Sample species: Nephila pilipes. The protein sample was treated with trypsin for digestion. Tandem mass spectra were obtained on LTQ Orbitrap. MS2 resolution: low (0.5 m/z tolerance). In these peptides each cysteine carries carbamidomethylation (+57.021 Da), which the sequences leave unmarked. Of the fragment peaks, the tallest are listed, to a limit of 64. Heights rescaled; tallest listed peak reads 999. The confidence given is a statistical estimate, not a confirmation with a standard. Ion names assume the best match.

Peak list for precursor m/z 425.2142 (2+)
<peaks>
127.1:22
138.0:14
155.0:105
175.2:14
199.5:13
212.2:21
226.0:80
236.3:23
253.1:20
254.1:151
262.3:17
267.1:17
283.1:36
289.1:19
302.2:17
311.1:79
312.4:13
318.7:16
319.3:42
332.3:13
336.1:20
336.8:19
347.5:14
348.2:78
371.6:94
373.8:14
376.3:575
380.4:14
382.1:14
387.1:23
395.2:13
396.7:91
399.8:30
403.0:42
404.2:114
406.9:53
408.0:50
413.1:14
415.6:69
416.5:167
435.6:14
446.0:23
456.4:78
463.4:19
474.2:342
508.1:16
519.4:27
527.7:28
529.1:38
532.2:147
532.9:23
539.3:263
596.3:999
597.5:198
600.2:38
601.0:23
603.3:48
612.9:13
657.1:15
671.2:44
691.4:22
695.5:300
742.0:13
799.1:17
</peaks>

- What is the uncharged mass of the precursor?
  848.414 Da = 2 × (m/z − 1.00728).

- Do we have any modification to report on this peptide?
  No, none to report.

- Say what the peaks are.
  127.1 -> a2; 155.0 -> b2; 226.0 -> a3; 236.3 -> b3-H2O; 254.1 -> b3; 283.1 -> a4; 311.1 -> b4; 348.2 -> y6^2; 376.3 -> y3; 416.5 -> precursor-H2O^2; 474.2 -> b5; 539.3 -> y4; 596.3 -> y5; 597.5 -> y5+i; 695.5 -> y6

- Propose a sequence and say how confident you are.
  PGVGYNSR - 98%

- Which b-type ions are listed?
  b2, b3, b4 and b5.

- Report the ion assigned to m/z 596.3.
  The annotation at m/z 596.3 is y5, which stands for the last 5 residues (GYNSR), charge 1+.

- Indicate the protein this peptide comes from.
  Nuclear receptor coactivator 5 (NCOA5, A0A8X6U819), residues 110 to 117.

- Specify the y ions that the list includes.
  y3, y4, y5 and y6.